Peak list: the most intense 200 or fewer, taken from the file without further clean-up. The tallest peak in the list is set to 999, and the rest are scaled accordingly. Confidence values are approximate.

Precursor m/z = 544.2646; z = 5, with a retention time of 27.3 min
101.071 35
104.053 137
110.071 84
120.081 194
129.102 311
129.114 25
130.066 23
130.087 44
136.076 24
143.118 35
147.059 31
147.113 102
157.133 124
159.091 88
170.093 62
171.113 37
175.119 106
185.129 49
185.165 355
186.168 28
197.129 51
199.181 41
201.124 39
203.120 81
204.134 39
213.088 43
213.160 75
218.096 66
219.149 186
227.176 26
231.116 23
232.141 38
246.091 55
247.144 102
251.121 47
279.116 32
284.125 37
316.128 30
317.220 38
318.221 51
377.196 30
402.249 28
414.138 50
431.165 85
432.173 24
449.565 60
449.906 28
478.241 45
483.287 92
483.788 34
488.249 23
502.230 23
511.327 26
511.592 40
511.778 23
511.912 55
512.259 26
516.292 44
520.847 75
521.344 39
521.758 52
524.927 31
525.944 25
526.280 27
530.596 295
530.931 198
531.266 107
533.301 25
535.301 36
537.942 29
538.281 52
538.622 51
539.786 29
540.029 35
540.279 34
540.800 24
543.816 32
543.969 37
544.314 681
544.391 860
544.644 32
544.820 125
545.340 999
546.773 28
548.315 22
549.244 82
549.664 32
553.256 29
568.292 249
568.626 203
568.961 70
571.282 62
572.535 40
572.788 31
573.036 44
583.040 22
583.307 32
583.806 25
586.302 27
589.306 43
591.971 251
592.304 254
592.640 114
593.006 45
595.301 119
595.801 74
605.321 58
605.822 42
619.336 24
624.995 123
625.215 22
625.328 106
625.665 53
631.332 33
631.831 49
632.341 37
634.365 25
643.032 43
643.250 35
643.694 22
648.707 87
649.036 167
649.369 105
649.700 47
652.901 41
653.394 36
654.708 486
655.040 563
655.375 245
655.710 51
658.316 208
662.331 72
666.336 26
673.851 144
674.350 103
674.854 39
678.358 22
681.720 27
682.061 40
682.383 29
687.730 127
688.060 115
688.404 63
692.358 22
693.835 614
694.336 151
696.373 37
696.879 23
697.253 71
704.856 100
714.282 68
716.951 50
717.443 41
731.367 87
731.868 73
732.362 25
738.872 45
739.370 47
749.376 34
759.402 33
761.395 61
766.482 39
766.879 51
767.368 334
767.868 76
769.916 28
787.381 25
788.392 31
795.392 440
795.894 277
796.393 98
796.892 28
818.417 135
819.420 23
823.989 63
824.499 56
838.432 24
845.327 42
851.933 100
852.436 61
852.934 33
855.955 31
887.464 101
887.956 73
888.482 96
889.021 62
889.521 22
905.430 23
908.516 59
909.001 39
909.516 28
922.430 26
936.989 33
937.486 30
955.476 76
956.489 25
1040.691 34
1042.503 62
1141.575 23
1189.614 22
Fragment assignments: 175.119 (y1), 512.259 (y4), 483.287 (y8²⁺), 540.800 (y9²⁺), 605.321 (y10²⁺), 673.851 (y11²⁺), 449.565 (y11³⁺), 731.367 (y12²⁺), 766.879 (y13²⁺), 511.592 (y13³⁺), 795.392 (y14²⁺), 530.596 (y14³⁺), 851.933 (y15²⁺), 568.292 (y15³⁺), 887.464 (y16²⁺), 591.971 (y16³⁺), 936.989 (y17²⁺), 624.995 (y17³⁺), 692.358 (y19³⁺), 246.091 (b2), 431.165 (b5), 643.250 (b7), 714.282 (b8), 845.327 (b9), 414.138 (b5-NH3), 697.253 (b8-NH3), 218.096 (a2), 284.125 (int. APD), 104.053 (Imm-M), 110.071 (Imm-H), 129.114 (Imm-R), 483.788 (y8²⁺ M+1), 530.931 (y14³⁺ M+1), 531.266 (y14³⁺ M+2), 568.626 (y15³⁺ M+1), 568.961 (y15³⁺ M+2), 592.304 (y16³⁺ M+1), 592.640 (y16³⁺ M+2), 605.822 (y10²⁺ M+1), 625.328 (y17³⁺ M+1), 625.665 (y17³⁺ M+2), 674.350 (y11²⁺ M+1), 674.854 (y11²⁺ M+2), 731.868 (y12²⁺ M+1), 795.894 (y14²⁺ M+1), 796.393 (y14²⁺ M+2), 796.892 (y14²⁺ M+3), 852.436 (y15²⁺ M+1), 852.934 (y15²⁺ M+2), 937.486 (y17²⁺ M+1)
Sequence: NMGGAPDAMVAIGADHEDIAIREAHR
Confidence in the match: 0.99
Close rivals: none found
Mods: none | Elemental formula: C112H181N37O38S2 | Precursor mass error: +2.1 ppm | Share of listed intensity explained: 28% | From protein: Small ribosomal subunit protein uS2 (rpsB, B2UPX6) | Organism: Akkermansia muciniphila | Order not fixed by the main ion series: N1-M2, G3-A5, P6-D7, I19-R22, E23-H25

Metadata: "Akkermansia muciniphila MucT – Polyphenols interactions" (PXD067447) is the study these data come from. The sample was obtained from Akkermansia muciniphila ATCC BAA-835. The digest was prepared with trypsin. The measurements used Orbitrap Exploris 480 as the mass spectrometer and HCD for fragmentation.